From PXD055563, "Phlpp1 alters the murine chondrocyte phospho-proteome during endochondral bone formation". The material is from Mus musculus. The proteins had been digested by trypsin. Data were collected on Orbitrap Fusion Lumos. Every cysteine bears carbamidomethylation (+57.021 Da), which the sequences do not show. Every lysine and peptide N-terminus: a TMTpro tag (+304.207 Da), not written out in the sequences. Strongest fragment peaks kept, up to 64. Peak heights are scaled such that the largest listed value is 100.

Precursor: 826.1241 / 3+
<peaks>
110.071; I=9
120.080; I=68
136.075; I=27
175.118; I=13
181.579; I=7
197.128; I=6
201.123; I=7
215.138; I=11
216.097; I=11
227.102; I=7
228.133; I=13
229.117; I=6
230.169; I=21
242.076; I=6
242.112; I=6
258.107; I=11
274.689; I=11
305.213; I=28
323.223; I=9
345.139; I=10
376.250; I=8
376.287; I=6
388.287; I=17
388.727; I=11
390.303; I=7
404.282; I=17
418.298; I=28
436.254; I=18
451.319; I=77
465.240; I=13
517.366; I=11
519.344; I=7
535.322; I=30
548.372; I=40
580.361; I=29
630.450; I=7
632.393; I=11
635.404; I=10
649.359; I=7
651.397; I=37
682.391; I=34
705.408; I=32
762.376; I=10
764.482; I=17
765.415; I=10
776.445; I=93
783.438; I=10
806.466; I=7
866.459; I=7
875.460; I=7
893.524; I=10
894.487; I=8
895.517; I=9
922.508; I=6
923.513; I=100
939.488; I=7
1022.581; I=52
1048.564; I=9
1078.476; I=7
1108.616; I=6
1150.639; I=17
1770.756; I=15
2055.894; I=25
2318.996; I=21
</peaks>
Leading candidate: ITGEAFVQFASQELAEK
Certainty: very strong, 99%
Lower-ranked matches: n/a
Mods: only the fixed ones; Molecular formula: C100[13C]14H180N22[15N]4O34; Bonds covered: 13 of 16; Protein: Heterogeneous nuclear ribonucleoprotein F (Hnrnpf, Q9Z2X1); Position in protein: 151-167; Species: Mus musculus; Measured neutral mass: 2475.350 Da
Annotation:
<peaks>
110.071; I=9 (?)
120.080; I=68 (imm F)
136.075; I=27 (?)
175.118; I=13 (?)
181.579; I=7 (?)
197.128; I=6 (?)
201.123; I=7 (?)
215.138; I=11 (?)
216.097; I=11 (int. SQ)
227.102; I=7 (?)
228.133; I=13 (int. VQ)
229.117; I=6 (?)
230.169; I=21 (?)
242.076; I=6 (?)
242.112; I=6 (?)
258.107; I=11 (int. QE)
274.689; I=11 (?)
305.213; I=28 (intact tag)
323.223; I=9 (?)
345.139; I=10 (int. SQE)
376.250; I=8 (?)
376.287; I=6 (?)
388.287; I=17 (?)
388.727; I=11 (?)
390.303; I=7 (a1)
404.282; I=17 (?)
418.298; I=28 (b1)
436.254; I=18 (?)
451.319; I=77 (y1)
465.240; I=13 (?)
517.366; I=11 (?)
519.344; I=7 (b2)
535.322; I=30 (?)
548.372; I=40 (a3)
580.361; I=29 (y2)
630.450; I=7 (?)
632.393; I=11 (?)
635.404; I=10 (?)
649.359; I=7 (?)
651.397; I=37 (y3)
682.391; I=34 (?)
705.408; I=32 (b4)
762.376; I=10 (?)
764.482; I=17 (y4)
765.415; I=10 (?)
776.445; I=93 (b5)
783.438; I=10 (?)
806.466; I=7 (?)
866.459; I=7 (?)
875.460; I=7 (?)
893.524; I=10 (y5)
894.487; I=8 (?)
895.517; I=9 (a6)
922.508; I=6 (?)
923.513; I=100 (b6)
939.488; I=7 (?)
1022.581; I=52 (b7)
1048.564; I=9 (?)
1078.476; I=7 (?)
1108.616; I=6 (y7)
1150.639; I=17 (b8)
1770.756; I=15 (?)
2055.894; I=25 (?)
2318.996; I=21 (?)
</peaks>